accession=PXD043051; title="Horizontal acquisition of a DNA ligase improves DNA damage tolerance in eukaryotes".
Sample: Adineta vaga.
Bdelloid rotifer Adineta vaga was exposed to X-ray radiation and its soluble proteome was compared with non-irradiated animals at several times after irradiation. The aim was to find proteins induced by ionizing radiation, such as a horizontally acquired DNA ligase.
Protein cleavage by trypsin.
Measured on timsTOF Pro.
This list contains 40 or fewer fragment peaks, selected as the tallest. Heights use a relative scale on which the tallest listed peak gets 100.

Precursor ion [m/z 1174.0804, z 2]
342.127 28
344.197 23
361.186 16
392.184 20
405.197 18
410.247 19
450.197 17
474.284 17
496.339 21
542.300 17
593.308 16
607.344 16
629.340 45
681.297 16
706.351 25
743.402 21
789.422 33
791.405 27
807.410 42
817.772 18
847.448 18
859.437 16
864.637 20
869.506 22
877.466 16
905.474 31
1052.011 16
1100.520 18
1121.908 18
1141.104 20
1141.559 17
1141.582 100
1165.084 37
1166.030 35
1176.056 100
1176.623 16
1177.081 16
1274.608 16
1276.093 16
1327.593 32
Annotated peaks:
- y3 +ADR, 361.19
- y7, 791.41
- y13, 1327.59
- b8, 905.47
- y21-17^2+, 1100.52
Proposed peptides:
1) KDLYANTVLSGGTSM[Oxidation]YPGIADR isolated at M+2 [0.30]
2) KDLYANTVLSGGTSMYP[Oxidation]GIADR isolated at M+2 [0.15]